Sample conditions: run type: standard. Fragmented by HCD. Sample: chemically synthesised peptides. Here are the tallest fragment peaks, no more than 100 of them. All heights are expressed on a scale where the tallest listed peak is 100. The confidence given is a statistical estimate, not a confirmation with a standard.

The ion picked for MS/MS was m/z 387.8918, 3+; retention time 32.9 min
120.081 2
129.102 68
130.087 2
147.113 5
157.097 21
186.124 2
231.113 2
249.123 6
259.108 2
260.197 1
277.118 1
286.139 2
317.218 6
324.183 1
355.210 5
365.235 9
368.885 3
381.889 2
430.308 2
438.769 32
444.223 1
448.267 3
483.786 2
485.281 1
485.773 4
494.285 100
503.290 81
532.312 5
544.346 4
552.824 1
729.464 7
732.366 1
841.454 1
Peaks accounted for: y1 (147.113), y2 (260.197), y3 (317.218), y5 (544.346), y7 (729.464), y7 2+ (365.235), y8 2+ (438.769), y9 2+ (503.290), y10 2+ (552.824), y10 3+ (368.885), b2 (157.097), b3 (286.139), b7 (732.366), y1-NH3 (130.087), y9-H2O 2+ (494.285), a2 (129.102), p-H2O 3+ (381.889), int(GK) (186.124), int(EF-CO) (249.123), int(EF-H2O) (259.108), int(EF) (277.118), immonium F (120.081)
Rank 1: GVEFGKNLGLK, probability 0.99
Formula: C53H88N14O15 | Precursor mass error: -1.5 ppm | Order not shown by the fragments: G5-K6